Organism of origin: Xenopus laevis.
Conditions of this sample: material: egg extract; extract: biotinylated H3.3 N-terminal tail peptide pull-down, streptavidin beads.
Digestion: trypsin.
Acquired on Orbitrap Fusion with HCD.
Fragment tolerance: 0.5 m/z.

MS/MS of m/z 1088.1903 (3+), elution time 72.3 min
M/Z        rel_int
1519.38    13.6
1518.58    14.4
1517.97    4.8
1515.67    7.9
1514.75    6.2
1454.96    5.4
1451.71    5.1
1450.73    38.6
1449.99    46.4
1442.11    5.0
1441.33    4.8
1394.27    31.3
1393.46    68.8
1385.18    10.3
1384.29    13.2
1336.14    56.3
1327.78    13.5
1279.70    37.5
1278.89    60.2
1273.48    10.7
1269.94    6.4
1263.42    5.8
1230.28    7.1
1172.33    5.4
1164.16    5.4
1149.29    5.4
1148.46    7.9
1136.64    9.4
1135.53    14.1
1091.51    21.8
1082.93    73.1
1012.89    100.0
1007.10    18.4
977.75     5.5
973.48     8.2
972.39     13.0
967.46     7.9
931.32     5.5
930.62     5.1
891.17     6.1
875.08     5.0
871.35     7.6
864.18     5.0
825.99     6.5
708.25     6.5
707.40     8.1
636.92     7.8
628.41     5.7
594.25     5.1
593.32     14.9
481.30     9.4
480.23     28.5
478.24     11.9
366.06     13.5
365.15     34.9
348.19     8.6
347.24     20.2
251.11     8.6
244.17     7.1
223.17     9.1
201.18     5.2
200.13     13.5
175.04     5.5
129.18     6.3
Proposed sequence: NIHLDNPYDINRAPDELHYTYLDTFGR
How sure: near certain
Other possibilities: none close
Modified residues: none
Theoretical neutral mass: 3261.5479 Da
Error: +0.3 ppm
Explained intensity: 56%
Bonds covered: 17 of 26
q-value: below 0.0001
Protein: Dolichyl-diphosphooligosaccharide--protein glycosyltransferase subunit 1 (rpn1.S, Q7ZX69)
Location: 368-394
Species: Xenopus laevis
Precursor neutral mass: 3261.549 Da
Residues whose order the peaks leave open: N1-I2, I10-N11, R12-A13, P14-D15, E16-L17, Y21-D23, T24-G26
Annotation: 175.04 y1, 200.13 a2, 347.24 b3-H2O, 365.15 b3, 478.24 b4, 480.23 y4, 481.30 y4 iso1, 593.32 b5, 594.25 b5 iso1, 636.92 y10++, 707.40 b6, 864.18 y14++, 871.35 y7, 875.08 b15++, 930.62 b16-H2O++, 967.46 b8, 972.39 y8, 973.48 y8 iso1, 977.75 y16++, 1012.89 y25+++, 1091.51 y18++, 1135.53 y9, 1136.64 y9 iso1, 1148.46 y19++, 1230.28 y20++, 1278.89 y21++, 1384.29 y23-H2O++, 1393.46 y23++, 1449.99 y24++, 1514.75 y12, 1518.58 y25++